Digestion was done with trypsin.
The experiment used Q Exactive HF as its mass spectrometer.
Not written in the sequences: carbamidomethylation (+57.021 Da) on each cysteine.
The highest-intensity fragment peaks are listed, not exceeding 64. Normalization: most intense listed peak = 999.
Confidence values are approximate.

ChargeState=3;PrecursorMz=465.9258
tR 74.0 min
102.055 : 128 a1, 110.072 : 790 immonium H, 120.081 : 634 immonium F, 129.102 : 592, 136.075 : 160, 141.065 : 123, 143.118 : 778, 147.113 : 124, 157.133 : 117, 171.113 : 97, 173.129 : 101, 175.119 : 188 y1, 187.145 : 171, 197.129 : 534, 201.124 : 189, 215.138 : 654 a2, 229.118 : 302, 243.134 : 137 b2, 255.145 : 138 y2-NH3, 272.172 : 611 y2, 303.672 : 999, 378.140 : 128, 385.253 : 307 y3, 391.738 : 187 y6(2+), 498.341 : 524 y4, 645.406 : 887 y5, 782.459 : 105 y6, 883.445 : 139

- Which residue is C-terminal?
  Arginine [R].

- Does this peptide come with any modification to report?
  No.

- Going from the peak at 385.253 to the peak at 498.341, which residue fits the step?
  That is a gap of 113.088, so it matches leucine or isoleucine (L/I) (residue mass 113.084).

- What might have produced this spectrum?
  1) ELLEEHFLIPR, probability 99%

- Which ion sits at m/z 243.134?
  Ion b2 is the peak at m/z 243.134: the first 2 residues (EL), charge 1+.